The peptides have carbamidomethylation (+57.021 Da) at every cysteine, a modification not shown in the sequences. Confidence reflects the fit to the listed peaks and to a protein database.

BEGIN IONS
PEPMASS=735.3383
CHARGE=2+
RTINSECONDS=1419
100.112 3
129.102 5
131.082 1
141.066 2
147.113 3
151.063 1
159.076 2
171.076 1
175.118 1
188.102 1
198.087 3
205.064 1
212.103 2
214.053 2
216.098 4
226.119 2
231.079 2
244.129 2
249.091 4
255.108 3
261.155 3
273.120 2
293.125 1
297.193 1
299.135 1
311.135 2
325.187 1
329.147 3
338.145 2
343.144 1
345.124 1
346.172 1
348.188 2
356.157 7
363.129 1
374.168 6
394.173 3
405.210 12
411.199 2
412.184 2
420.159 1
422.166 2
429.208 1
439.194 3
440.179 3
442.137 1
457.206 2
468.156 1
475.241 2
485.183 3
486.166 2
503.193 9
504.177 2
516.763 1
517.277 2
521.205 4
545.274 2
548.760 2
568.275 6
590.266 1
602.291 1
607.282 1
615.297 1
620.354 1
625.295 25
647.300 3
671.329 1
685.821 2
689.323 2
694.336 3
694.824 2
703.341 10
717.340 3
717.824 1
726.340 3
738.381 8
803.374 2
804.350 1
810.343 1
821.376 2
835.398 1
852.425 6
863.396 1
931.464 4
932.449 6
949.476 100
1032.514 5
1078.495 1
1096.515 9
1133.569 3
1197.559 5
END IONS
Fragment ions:
mz,ion
129.102,y1-H2O
131.082,a2
141.066,b2-H2O
147.113,y1
159.076,b2
188.102,int TN-CO
198.087,int TN-H2O
212.103,int PN
216.098,int TN
231.079,int TM[Oxidation]-H2O
244.129,y2-NH3
249.091,int TM[Oxidation]
255.108,b3-H2O
261.155,y2
273.120,b3
325.187,int PNI
346.172,a4
348.188,y3
356.157,b4-H2O
374.168,b4
405.210,y4
422.166,int YGSN
457.206,b5-CH4SO
475.241,y9^2+
503.193,b5-H2O
504.177,b5-NH3
516.763,y10-CH4SO^2+
521.205,b5
545.274,int PNIGY
548.760,y10^2+
568.275,y5
602.291,int PNIGYG
607.282,y6-H2O
625.295,y6
647.300,y12-H2O^2+
703.341,p-CH4SO^2+
726.340,p-H2O^2+
738.381,y7
835.398,y8-NH3
852.425,y8
931.464,y9-H2O
932.449,y9-NH3
949.476,y9
1032.514,y10-CH4SO
1078.495,y10-H2O
1096.515,y10
1133.569,y11-CH4SO
1197.559,y11
Assignment: GTNTM[Oxidation]PNIGYGSNK (0.99)
PTMs: oxidation on M5 | Molecular formula: C60H96N18O23S | Share of listed intensity explained: 79% | Bonds covered: 12 of 13 | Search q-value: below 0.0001 | Taxon: Toxoplasma gondii | Neutral mass: 1468.662 Da | Stretches of unproven order: G1-T2

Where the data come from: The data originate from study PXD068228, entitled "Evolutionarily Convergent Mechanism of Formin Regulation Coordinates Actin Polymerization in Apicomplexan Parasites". Derived from Toxoplasma gondii ME49. Peptides were produced with trypsin as the protease. The measurements were made on Orbitrap Eclipse.